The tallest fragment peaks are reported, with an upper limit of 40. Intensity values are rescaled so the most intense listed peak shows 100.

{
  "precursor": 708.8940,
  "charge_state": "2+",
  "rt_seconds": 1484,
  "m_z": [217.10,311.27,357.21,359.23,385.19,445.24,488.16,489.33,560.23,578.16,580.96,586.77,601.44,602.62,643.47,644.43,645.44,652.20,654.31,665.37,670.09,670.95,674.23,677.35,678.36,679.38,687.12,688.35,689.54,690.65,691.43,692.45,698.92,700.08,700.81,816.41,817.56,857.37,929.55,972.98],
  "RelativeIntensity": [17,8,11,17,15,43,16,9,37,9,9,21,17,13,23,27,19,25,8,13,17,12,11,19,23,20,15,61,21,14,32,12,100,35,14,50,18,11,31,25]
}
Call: MINEIKKDAQAR
Match probability: 0.99
Modifications: none; Theoretical neutral mass: 1415.7555 Da; Mass error: +12.7 ppm; Share of listed intensity explained: 44%
Identified fragments:
217.10	a2
357.21	y3-NH3
359.23	b3
445.24	y4
488.16	b4
560.23	y5
586.77	y10++ or b10++
601.44	b5
643.47	y11++
688.35	y6
689.54	y6 13C
816.41	y7
817.56	y7 13C
857.37	b7
929.55	y8

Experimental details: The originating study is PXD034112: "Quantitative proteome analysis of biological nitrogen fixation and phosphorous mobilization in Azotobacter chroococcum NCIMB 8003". Sample details: organism: Azotobacter chroococcum; strain: NCIMB 8003; material: cells. Protein cleavage by trypsin. Peptides were fragmented with CID and the spectra were recorded on Orbitrap Fusion. Fragment tolerance: 0.5 m/z.